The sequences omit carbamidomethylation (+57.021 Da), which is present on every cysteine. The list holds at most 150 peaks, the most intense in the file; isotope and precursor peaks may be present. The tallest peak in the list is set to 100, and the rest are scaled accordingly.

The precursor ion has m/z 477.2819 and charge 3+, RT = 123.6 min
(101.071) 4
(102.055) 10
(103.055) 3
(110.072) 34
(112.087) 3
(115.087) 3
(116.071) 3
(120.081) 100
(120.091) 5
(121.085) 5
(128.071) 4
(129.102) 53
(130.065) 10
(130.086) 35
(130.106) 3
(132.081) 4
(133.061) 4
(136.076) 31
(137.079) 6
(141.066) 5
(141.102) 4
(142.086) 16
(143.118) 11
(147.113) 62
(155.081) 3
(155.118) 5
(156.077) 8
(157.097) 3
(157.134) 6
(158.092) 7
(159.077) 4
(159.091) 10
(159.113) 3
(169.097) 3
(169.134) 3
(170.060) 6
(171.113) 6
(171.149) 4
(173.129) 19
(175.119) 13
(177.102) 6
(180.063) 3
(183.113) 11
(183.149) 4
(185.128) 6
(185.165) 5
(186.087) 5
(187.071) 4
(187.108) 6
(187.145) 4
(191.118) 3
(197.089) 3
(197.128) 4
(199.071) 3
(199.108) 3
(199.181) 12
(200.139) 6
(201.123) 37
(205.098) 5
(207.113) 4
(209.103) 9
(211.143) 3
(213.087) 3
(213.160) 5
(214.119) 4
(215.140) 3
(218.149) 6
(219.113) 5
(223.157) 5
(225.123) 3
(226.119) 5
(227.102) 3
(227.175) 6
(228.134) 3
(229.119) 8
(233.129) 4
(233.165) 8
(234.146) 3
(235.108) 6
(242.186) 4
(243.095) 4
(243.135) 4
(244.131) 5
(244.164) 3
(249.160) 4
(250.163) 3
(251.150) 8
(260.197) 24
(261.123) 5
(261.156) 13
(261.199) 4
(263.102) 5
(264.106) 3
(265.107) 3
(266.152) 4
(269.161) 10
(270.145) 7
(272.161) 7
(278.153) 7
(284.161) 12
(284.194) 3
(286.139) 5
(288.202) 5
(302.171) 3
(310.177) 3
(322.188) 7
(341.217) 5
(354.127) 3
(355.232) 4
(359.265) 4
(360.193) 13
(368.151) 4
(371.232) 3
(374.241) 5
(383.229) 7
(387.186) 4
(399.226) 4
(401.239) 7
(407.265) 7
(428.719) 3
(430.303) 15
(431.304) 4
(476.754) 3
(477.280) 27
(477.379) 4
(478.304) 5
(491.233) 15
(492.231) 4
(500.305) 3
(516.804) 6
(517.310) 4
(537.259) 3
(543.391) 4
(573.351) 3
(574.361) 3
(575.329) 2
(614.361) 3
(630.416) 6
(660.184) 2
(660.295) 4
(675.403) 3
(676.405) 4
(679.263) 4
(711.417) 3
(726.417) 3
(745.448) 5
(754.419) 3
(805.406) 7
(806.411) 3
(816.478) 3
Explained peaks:
y(1)	147.113
y(2)	260.197
y(3)	359.265
y(4)	430.303
y(5)	543.391
y(6)	630.416
y(7)	745.448
y(8)	816.478
b(2)	201.123
b(3)	302.171
b(4)	401.239
b(5)	500.305
y(1)-H2O	129.102
y(1)-NH3	130.086
y(2)-H2O	242.186
b(2)-H2O	183.113
b(3)-H2O	284.161
b(4)-H2O	383.229
a(2)	173.129
prec³⁺	477.280
int(SIA)	272.161
int(SIAV)	371.232
int(ADSI)	387.186
y(1)-H2O isotope	130.106
y(2) isotope	261.199
y(4) isotope	431.304
Proposed peptides:
1. LSTVVNADSIAVLK	99%
Mods: none; Molecular formula: C63H112N16O21; Precursor mass error: +3.5 ppm; Intensity explained: 32%; Bond coverage: 12 of 13; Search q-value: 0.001; Order not fixed by the main ion series: L1-S2

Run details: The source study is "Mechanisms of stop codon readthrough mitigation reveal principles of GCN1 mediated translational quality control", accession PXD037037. The study's record names Caenorhabditis elegans and Homo sapiens. Protease: trypsin. Fragmentation: HCD; instrument: Q Exactive HF.